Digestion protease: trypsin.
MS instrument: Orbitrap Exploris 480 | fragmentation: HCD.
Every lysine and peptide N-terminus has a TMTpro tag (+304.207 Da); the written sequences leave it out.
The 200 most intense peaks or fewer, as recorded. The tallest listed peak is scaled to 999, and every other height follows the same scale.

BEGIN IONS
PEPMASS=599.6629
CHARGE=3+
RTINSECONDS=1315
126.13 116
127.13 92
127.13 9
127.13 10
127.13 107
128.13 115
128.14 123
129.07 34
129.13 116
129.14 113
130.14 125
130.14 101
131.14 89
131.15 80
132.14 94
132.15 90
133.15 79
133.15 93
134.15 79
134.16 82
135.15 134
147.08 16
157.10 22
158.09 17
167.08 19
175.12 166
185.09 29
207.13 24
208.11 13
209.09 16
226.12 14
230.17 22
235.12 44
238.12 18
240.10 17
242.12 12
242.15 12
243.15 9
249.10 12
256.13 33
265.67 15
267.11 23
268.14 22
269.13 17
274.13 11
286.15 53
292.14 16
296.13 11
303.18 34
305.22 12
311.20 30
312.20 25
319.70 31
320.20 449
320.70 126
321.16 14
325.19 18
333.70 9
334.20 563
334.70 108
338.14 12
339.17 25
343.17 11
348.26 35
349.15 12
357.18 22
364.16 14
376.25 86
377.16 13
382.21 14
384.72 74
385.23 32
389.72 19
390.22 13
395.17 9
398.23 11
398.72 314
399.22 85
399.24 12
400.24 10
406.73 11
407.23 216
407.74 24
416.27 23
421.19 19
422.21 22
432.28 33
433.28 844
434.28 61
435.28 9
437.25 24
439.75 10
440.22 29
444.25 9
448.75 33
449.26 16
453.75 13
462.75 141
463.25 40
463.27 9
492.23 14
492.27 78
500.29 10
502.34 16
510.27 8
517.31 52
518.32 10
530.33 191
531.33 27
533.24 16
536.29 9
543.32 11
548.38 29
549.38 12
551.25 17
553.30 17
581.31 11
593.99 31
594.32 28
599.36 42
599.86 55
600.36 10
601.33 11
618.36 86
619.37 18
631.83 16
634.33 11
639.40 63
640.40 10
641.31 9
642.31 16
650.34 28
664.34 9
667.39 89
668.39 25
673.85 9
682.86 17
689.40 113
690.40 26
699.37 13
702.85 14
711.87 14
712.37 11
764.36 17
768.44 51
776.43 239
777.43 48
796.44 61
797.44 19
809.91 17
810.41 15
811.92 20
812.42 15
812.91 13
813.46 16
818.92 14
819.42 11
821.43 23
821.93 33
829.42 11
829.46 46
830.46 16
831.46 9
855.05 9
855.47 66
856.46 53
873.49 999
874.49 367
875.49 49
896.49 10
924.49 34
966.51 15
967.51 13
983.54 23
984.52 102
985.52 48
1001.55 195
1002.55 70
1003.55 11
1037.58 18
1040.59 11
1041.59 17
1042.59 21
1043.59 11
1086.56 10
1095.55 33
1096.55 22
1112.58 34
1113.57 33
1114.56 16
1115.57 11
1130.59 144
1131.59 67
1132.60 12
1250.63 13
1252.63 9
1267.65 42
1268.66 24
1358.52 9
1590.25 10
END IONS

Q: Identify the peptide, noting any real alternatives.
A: AGPHEQPSATTLQR
Match confidence: 99%

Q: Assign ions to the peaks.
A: 873.49 (y(8)) | 433.28 (b(2)) | 334.20 (b(4)++) | 874.49 (y(8) 13C) | 398.72 (b(5)++) | 776.43 (y(7)) | 1001.55 (y(9)) | 530.33 (b(3)) | 175.12 (y(1)) | 1130.59 (y(10)) | 462.75 (b(6)++) | 135.15 (tag reporter) | 130.14 (tag reporter) | 128.14 (tag reporter) | 126.13 (tag reporter) | 129.13 (tag reporter) | 128.13 (tag reporter) | 689.40 (y(6)) | 129.14 (tag reporter) | 334.70 (b(4)++ 13C) | 127.13 (tag reporter) | 984.52 (y(9)-NH3) | 130.14 (tag reporter) | 132.14 (tag reporter) | 133.15 (tag reporter) | 127.13 (tag reporter) | 132.15 (tag reporter) | 131.14 (tag reporter) | 667.39 (b(4)) | 376.25 (b(1)) | 618.36 (y(5)) | 399.22 (b(5)++ 13C) | 134.16 (tag reporter) | 131.15 (tag reporter) | 134.15 (tag reporter) | 133.15 (tag reporter) | 492.27 (y(9)-H2O++) | 1002.55 (y(9) 13C) | 1131.59 (y(10) 13C) | 855.47 (y(8)-H2O) | 639.40 (a(4)) | 434.28 (b(2) 13C) | 796.44 (b(5)) | 856.46 (y(8)-NH3) | 286.15 (y(2)-NH3) | 517.31 (y(4)) | 768.44 (a(5)) | 875.49 (y(8) 13C2) | 777.43 (y(7) 13C) | 985.52 (y(9)-NH3 13C) | 235.12 (internal PH) | 1267.65 (y(11)) | 463.25 (b(6)++ 13C) | 348.26 (a(1)) | 924.49 (b(6)) | 303.18 (y(2)) | 1112.58 (y(10)-H2O) | 1113.57 (y(10)-NH3) | 256.13 (internal PSA) | 593.99 (precursor-NH3+++) | 185.09 (internal PS) | 594.32 (precursor-NH3+++ 13C) | 531.33 (b(3) 13C) | 690.40 (y(6) 13C) | 668.39 (b(4) 13C) | 437.25 (y(8)++) | 207.13 (internal PH-CO) | 1268.66 (y(11) 13C) | 267.11 (internal HE) | 416.27 (y(3)) | 983.54 (y(9)-H2O) | 157.10 (internal PS-CO) | 357.18 (internal PSAT) | 389.72 (b(5)-H2O++) | 797.44 (b(5) 13C) | 167.08 (internal PS-H2O) | 421.19 (internal GPHE) | 238.12 (internal PSA-H2O) | 619.37 (y(5) 13C) | 325.19 (b(4)-H2O++) | 158.09 (y(1)-NH3) | 682.86 (y(12)++) | 1114.56 (y(10)-NH3 13C) | 631.83 (b(10)-H2O++) | 292.14 (internal GPH) | 502.34 (a(3)) | 702.85 (y(13)-NH3++) | 492.23 (internal PHEQ) | 364.16 (internal PHE) | 226.12 (internal QP) | 377.16 (internal HEQ-H2O) | 1250.63 (y(11)-NH3) | 390.22 (b(5)-H2O++ 13C) | 453.75 (b(6)-H2O++) | 249.10 (internal HE-H2O) | 242.15 (internal LQ) | 305.22 (cleaved tag) | 1132.60 (y(10) 13C2) | 399.24 (y(3)-NH3) | 634.33 (y(11)++) | 601.33 (y(5)-NH3) | 1115.57 (y(10)-NH3 13C2) | 581.31 (b(9)-H2O++) | 1003.55 (y(9) 13C2) | 500.29 (y(4)-NH3) | 518.32 (y(4) 13C) | 640.40 (a(4) 13C) | 127.13 (tag reporter) | 896.49 (a(6)) | 127.13 (tag reporter) | 673.85 (y(12)-H2O++) | 444.25 (internal TTLQ) | 395.17 (internal HEQ) | 435.28 (b(2) 13C2)